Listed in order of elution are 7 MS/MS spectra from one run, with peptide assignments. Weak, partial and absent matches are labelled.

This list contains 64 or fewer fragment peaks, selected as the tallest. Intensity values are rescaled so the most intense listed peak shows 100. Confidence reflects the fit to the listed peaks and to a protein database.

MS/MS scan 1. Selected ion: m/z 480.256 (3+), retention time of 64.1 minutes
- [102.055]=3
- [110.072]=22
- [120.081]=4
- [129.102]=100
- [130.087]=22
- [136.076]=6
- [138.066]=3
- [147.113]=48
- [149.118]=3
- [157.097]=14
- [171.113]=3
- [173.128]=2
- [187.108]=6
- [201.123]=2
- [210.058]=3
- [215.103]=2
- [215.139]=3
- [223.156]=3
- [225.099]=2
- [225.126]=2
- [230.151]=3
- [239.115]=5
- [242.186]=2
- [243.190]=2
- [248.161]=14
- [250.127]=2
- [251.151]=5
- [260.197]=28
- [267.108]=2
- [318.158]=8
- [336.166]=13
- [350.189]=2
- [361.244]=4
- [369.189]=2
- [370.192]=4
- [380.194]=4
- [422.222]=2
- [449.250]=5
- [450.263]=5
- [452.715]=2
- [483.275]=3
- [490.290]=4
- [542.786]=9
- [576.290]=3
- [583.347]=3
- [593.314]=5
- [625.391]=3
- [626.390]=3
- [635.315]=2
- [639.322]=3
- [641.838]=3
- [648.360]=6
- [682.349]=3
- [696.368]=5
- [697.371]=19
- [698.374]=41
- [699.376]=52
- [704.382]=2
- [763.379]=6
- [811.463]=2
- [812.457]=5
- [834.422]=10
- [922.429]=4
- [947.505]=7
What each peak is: 147.113 y1 +K; 248.161 y2 +T; 361.244 y3 +I; 490.290 y4 +E; 648.360 y6 +GT; 763.379 y7 +D; 834.422 y8 +A; 947.505 y9 +L; 542.786 y10^2 +H; 593.314 y11^2 +T; 641.838 y12^2 +P; 157.097 b2 +GV; 130.087 y1-NH3; 230.151 y2-H2O; 129.102 a2; 215.139 IT internal; 223.156 HL-CO internal; 239.115 TH internal; 251.151 HL internal; 318.158 PTH-H2O internal; 336.166 PTH internal; 449.250 PTHL internal; 635.315 PTHLAD internal; 102.055 immonium E; 110.072 immonium H
Shortlist:
#1 GVPTHLADGTEITK - 0.99
Mods: none; Formula: C62H103N17O22; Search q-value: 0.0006; Order not fixed by the main ion series: G1-V2, G9-T10

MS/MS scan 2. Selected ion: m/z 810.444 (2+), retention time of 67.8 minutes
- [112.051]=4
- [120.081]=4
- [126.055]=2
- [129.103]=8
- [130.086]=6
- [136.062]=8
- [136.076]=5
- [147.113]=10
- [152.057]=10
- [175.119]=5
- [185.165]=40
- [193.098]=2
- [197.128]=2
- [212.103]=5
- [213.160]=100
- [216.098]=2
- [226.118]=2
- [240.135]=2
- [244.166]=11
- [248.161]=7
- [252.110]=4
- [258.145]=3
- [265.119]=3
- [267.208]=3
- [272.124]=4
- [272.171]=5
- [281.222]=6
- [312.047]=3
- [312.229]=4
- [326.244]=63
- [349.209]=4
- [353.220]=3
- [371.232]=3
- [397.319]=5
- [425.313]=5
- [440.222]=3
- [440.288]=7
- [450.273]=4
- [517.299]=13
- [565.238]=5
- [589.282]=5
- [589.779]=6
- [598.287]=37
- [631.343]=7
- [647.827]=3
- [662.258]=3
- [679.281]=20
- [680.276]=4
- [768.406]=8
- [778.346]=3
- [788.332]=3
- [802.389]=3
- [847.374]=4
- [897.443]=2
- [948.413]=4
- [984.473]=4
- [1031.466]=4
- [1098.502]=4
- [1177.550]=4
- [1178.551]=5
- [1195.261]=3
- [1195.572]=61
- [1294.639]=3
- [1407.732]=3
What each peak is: 147.113 y1 +K; 248.161 y2 +T; 349.209 y3 +T; 517.299 y5 +PA; 631.343 y6 +N; 768.406 y7 +H; 897.443 y8 +E; 984.473 y9 +S; 1195.572 y11 +PN; 598.287 y11^2; 1294.639 y12 +V; 647.827 y12^2; 1407.732 y13 +L; 213.160 b2 +LV; 326.244 b3 +L; 425.313 b4 +V; 129.103 y1-H2O; 130.086 y1-NH3; 440.222 y8-H2O^2; 1177.550 y11-H2O; 1178.551 y11-NH3; 589.282 y11-H2O^2; 589.779 y11-NH3^2; 185.165 a2; 397.319 a4; 197.128 VP internal; 212.103 PN internal; 252.110 HN internal; 312.229 VLV internal; 565.238 PNSEH internal; 679.281 PNSEHN internal
Shortlist:
#1 LVLVPNSEHNPATTK - 0.99
Mods: none; Formula: C71H118N20O23; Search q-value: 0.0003; Order not fixed by the main ion series: L1-V2, P5-N6, P11-A12

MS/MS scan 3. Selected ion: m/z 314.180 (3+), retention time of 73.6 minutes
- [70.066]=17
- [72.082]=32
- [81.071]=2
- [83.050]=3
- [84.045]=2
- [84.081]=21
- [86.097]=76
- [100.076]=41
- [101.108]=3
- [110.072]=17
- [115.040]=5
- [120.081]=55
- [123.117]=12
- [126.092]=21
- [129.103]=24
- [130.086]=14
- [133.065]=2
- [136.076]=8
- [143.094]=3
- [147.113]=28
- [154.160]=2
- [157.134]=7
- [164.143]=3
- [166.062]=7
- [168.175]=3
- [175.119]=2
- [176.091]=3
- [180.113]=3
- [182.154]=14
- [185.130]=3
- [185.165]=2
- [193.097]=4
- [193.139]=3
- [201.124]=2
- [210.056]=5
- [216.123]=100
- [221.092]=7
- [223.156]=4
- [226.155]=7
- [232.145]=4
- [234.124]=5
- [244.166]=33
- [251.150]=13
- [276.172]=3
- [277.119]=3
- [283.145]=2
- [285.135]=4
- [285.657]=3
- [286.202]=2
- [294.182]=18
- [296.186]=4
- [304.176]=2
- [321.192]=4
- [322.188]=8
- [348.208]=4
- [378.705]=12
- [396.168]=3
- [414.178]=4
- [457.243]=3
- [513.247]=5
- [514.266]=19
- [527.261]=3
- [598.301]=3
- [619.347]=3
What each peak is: 147.113 y1 +K; 244.166 y2 +P; 619.347 y5 +FEV; 378.705 y6^2 +H; 185.130 b2 +AL; 322.188 b3 +H; 598.301 b5 +FE; 129.103 y1-H2O; 130.086 y1-NH3; 226.155 y2-H2O; 304.176 b3-H2O; 157.134 a2; 223.156 LH-CO internal; 251.150 LH internal; 277.119 FE internal; 285.135 HF internal; 396.168 HFE-H2O internal; 414.178 HFE internal; 513.247 HFEV internal; 527.261 LHFE internal; 70.066 immonium P; 72.082 immonium V; 84.045 immonium E-H2O; 84.081 immonium K-NH3; 86.097 immonium L/I; 101.108 immonium K; 110.072 immonium H; 120.081 immonium F
Shortlist:
#1 ALHFEVPK - 0.95
Mods: none; Formula: C45H69N11O11; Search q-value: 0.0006; Order not fixed by the main ion series: A1-L2, F4-E5

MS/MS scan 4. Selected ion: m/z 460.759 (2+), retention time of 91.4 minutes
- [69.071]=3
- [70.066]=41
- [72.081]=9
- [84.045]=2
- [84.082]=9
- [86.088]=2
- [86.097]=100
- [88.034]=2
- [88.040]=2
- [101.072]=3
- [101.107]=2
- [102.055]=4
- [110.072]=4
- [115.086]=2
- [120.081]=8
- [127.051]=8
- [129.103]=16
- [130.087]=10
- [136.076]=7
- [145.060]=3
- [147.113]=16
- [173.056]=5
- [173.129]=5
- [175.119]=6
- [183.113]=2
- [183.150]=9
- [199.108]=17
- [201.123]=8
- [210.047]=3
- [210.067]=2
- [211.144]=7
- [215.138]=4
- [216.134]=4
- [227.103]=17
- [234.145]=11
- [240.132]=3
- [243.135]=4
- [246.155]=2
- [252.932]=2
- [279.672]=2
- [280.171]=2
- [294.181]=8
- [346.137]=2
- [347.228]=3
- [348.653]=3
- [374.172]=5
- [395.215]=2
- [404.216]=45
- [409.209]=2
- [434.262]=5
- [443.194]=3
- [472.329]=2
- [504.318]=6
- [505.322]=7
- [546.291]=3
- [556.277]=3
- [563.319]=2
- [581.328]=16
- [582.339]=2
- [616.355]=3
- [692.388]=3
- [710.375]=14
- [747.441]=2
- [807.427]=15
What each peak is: 147.113 y1 +K; 234.145 y2 +S; 347.228 y3 +L; 434.262 y4 +S; 581.328 y5 +F; 710.375 y6 +E; 807.427 y7 +P; 404.216 y7^2; 211.144 b2 +IP; 129.103 y1-H2O; 130.087 y1-NH3; 216.134 y2-H2O; 563.319 y5-H2O; 395.215 y7-H2O^2; 556.277 b5-H2O; 183.150 a2; 173.129 SL-CO internal; 183.113 SL-H2O internal; 199.108 PE-CO internal; 201.123 SL internal; 227.103 PE internal; 374.172 PEF internal; 70.066 immonium P; 84.045 immonium E-H2O; 84.082 immonium K-NH3; 86.097 immonium L/I; 101.107 immonium K; 102.055 immonium E; 120.081 immonium F
Shortlist:
#1 IPEFSLSK - 0.99
Mods: none; Formula: C43H69N9O13; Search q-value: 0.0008; Order not fixed by the main ion series: none

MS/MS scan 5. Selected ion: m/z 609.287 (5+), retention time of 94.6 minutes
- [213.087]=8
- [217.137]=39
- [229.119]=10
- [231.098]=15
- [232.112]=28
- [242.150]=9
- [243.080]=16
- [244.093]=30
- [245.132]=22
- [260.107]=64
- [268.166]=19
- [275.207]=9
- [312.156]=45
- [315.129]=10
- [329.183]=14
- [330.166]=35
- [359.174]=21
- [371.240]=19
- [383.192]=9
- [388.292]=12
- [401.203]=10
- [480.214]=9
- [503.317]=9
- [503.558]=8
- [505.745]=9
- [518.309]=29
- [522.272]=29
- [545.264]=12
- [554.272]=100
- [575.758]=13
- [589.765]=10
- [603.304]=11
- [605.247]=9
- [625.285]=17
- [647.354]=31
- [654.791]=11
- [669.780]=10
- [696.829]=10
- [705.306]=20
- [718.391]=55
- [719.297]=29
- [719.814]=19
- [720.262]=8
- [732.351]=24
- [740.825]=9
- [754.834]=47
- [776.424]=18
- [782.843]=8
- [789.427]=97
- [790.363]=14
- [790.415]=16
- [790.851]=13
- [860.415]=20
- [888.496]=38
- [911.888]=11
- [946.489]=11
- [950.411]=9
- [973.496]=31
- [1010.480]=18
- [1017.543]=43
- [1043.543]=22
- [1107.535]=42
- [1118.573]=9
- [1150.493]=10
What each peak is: 275.207 y2 +KK; 388.292 y3 +L; 503.317 y4 +D; 776.424 y7 +SAD; 1010.480 y9 +SM[+15.9949]; 505.745 y9^2; 1107.535 y10 +P; 554.272 y10^2; 696.829 y13^2 +GDI; 732.351 y14^2 +A; 260.107 b2 +VC[+57.0215]; 359.174 b3 +V; 654.791 b11^2; 754.834 b13^2 +EA; 503.558 b13^3; 790.363 b14^2 +A; 911.888 b17^2 +AGD; 946.489 y9-CH4SO; 1043.543 y10-CH4SO; 522.272 y10-CH4SO^2; 232.112 a2; 244.093 AGD internal; 315.129 AAGD internal; 383.192 GDIP internal
Shortlist:
#1 VC[+57.0215]VFGDQHHLDEAAAGDIPSM[+15.9949]SADDLKK - 0.90
Mods: carbamidomethylation on C2 and oxidation on M21; Formula: C128H200N36O46S2; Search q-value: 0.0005; Order not fixed by the main ion series: V1-C2, F4-D11, E12-A13, G16-D17, S20-M21, S22-D24

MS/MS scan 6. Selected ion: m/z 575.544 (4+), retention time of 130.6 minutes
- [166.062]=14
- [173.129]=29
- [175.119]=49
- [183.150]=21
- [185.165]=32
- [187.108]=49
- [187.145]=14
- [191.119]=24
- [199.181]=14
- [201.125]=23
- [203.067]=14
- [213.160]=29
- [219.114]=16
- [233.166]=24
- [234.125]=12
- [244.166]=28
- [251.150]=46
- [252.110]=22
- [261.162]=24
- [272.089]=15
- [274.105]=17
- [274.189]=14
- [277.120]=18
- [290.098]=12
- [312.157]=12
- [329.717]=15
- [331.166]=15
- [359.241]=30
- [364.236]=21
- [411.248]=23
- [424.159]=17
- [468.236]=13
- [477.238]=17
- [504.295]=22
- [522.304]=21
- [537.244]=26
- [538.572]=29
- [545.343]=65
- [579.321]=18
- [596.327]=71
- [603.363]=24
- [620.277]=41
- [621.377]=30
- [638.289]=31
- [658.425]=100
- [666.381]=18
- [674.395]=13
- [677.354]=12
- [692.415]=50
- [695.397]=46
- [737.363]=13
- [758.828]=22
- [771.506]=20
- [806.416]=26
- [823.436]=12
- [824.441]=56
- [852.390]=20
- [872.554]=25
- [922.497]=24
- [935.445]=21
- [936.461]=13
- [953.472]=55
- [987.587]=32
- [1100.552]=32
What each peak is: 175.119 y1 +R; 274.189 y2 +V; 411.248 y3 +H; 596.327 y5 +GQ; 695.397 y6 +V; 824.441 y7 +E; 953.472 y8 +E; 477.238 y8^2; 1100.552 y9 +F; 251.150 b2 +IH; 364.236 b3 +L; 522.304 b5 +GT; 621.377 b6 +V; 692.415 b7 +A; 806.416 y7-H2O; 936.461 y8-NH3; 468.236 y8-H2O^2; 504.295 b5-H2O; 603.363 b6-H2O; 674.395 b7-H2O; 272.089 SSD-H2O internal; 274.105 SDA internal; 290.098 SSD internal
Shortlist:
#1 IHLGTVAFSSDAFEEVGQHVR - 0.99
Mods: none; Formula: C102H155N29O32; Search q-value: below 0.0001; Order not fixed by the main ion series: I1-H2, G4-T5, F8-A12, G17-Q18

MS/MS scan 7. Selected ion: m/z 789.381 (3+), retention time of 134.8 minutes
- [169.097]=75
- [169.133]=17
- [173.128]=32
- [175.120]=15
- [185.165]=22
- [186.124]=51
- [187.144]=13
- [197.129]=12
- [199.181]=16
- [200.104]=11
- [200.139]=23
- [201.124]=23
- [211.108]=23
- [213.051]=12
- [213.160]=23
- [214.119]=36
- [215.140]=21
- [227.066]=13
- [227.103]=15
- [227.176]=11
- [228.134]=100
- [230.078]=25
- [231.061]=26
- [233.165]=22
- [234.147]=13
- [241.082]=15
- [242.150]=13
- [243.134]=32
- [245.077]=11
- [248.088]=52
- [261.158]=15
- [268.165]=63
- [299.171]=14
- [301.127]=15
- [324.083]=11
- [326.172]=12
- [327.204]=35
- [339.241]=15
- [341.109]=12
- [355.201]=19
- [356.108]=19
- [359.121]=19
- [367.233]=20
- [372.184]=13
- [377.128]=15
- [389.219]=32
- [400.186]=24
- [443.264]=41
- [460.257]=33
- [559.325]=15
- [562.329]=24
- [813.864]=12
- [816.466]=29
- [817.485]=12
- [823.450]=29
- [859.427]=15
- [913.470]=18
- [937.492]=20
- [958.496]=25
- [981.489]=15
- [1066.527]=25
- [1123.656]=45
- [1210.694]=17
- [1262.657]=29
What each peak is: 234.147 y2 +SK; 813.864 y15^2; 228.134 b2 +VQ; 327.204 b3 +V; 211.108 b2-NH3; 823.450 b7-H2O; 200.139 a2
Shortlist:
#1 VQVWNITDALNYTHGM[+15.9949]SGESK - 0.60

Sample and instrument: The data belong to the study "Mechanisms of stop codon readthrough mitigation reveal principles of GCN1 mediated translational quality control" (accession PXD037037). The study covers Caenorhabditis elegans and Homo sapiens. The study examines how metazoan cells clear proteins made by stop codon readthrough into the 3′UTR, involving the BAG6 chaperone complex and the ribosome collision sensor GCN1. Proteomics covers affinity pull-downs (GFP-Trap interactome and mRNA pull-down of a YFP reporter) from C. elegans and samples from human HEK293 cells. The proteins underwent trypsin digestion. For these measurements the instrument was Q Exactive HF and fragmentation was done by HCD.